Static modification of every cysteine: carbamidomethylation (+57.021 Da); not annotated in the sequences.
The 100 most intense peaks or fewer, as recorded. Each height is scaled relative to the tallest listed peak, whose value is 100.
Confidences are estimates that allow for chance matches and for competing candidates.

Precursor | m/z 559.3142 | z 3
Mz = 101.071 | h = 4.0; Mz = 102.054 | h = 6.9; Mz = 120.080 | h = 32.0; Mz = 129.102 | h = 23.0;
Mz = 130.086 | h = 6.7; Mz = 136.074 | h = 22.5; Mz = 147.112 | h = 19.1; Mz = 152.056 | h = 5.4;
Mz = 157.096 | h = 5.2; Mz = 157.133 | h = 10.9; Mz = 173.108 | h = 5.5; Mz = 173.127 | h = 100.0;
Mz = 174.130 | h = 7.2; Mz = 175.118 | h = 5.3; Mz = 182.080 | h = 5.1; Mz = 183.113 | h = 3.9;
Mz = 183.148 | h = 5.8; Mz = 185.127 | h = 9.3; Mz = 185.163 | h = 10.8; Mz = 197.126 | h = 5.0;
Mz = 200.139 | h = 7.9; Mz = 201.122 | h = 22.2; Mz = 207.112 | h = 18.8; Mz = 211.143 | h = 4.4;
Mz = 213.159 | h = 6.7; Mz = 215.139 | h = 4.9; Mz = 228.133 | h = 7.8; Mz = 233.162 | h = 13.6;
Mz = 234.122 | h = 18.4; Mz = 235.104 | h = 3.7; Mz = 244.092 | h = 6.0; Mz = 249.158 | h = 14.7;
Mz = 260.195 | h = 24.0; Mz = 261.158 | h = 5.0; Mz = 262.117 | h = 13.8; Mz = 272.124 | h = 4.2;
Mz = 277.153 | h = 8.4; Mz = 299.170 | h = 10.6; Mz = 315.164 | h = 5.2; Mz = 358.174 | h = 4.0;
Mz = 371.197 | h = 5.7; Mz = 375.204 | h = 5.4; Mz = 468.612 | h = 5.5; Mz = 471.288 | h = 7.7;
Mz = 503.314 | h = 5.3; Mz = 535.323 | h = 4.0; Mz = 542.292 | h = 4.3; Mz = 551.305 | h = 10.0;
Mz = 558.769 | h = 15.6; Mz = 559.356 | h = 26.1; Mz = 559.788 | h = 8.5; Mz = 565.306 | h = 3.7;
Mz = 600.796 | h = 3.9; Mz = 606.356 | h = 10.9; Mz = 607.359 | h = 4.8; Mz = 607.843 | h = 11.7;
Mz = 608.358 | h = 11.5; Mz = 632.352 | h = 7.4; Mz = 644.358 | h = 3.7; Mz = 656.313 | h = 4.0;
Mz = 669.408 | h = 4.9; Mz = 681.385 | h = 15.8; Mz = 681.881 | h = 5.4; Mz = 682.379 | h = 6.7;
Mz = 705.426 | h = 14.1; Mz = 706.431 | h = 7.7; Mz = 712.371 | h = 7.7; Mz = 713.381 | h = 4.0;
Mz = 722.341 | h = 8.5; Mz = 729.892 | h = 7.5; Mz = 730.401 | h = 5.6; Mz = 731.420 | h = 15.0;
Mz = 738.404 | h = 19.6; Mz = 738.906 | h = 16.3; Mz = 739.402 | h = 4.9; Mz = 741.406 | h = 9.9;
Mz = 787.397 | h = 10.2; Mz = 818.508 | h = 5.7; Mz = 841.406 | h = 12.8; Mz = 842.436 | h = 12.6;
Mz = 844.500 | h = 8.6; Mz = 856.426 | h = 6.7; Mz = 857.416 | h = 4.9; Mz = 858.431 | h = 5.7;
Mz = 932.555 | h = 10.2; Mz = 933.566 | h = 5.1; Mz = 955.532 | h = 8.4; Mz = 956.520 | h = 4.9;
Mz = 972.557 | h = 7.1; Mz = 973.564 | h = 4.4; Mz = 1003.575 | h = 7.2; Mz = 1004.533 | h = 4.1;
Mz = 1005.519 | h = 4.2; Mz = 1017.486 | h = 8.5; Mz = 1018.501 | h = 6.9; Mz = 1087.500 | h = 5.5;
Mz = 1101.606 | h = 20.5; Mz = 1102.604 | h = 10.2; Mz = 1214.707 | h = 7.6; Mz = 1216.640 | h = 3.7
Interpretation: SLNFIEQIVEKDLK (confidence 0.99)
Modifications: none | Chemical formula: C76H126N18O24 | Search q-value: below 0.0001
Matched peaks:
147.112	y1+
260.195	y2+
503.314	y4+
632.352	y5+
731.420	y6+
844.500	y7+
972.557	y8+
1101.606	y9+
551.305	y9++
1214.707	y10+
607.843	y10++
681.385	y11++
738.404	y12++
201.122	b2+
315.164	b3+
129.102	y1-H2O+
130.086	y1-NH3+
955.532	y8-NH3+
542.292	y9-H2O++
729.892	y12-NH3++
183.113	b2-H2O+
173.127	a2+
101.071	immonium Q
102.054	immonium E
120.080	immonium F
174.130	a2+ iso1
681.881	y11++ iso1
682.379	y11++ iso2
738.906	y12++ iso1
739.402	y12++ iso2
973.564	y8+ iso1
1102.604	y9+ iso1
Probably co-isolated: IANLVAFLQK, charge 2, m/z 558.84; its peaks: b2+ 185.127, b3+ 299.170, y4+ 535.323, y5+ 606.356, y6+ 705.426, y7+ 818.508, y8+ 932.555

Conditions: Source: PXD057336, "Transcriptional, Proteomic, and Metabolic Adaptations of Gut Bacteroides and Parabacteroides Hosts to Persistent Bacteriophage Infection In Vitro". Enzymatic digestion was performed using trypsin. Recorded with HCD fragmentation (instrument: Orbitrap Exploris 480).